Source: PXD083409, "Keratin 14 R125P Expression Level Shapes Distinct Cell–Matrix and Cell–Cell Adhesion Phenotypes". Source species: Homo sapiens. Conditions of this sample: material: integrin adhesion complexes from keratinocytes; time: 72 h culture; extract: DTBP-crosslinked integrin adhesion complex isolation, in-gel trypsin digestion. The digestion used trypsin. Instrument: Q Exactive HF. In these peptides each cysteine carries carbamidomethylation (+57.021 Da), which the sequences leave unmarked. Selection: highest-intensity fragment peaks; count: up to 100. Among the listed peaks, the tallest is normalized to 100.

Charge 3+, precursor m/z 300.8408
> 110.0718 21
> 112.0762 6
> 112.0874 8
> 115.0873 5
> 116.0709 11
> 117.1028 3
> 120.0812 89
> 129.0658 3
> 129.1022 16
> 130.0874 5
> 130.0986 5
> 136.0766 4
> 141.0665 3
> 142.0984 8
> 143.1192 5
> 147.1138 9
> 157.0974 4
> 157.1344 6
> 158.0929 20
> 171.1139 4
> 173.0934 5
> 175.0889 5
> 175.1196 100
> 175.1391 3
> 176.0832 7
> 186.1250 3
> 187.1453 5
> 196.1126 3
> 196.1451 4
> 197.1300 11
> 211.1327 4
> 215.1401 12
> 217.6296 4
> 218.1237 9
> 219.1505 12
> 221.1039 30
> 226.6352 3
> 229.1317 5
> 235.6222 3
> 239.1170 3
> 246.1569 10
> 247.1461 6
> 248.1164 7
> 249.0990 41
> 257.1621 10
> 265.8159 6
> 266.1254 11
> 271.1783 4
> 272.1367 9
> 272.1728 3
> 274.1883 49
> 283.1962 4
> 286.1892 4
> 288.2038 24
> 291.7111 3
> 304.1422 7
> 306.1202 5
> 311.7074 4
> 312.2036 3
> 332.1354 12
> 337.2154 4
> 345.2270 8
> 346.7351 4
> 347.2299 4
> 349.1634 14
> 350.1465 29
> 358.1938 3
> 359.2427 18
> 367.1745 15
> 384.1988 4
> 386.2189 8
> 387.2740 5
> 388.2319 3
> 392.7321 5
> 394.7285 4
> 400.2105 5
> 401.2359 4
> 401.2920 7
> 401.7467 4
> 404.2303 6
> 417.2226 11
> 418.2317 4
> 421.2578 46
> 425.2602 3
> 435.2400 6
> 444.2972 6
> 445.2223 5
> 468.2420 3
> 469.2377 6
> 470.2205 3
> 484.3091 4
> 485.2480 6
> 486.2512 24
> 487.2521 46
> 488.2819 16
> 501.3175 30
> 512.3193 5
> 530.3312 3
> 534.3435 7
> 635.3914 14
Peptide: QHTIFVR [firm]
PTMs: none; Molecular formula: C41H65N13O10; Mass error: +3.1 ppm; Bonds covered: 5 of 6; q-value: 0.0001
Peaks accounted for: y1 175.1196, y2 274.1883, y3 421.2578, y3(2+) 211.1327, y4 534.3435, y5 635.3914, b2 266.1254, b3 367.1745, y1-NH3 158.0929, y2-NH3 257.1621, y3-NH3 404.2303, b2-H2O 248.1164, b2-NH3 249.0990, b3-H2O 349.1634, b3-NH3 350.1465, int(TI-CO) 187.1453, int(TI-H2O) 197.1300, int(TI) 215.1401, int(FV-CO) 219.1505, int(HT-H2O) 221.1039, int(HT) 239.1170, int(FV) 247.1461, imm(H) 110.0718, imm(R-NH3) 112.0874, imm(F) 120.0812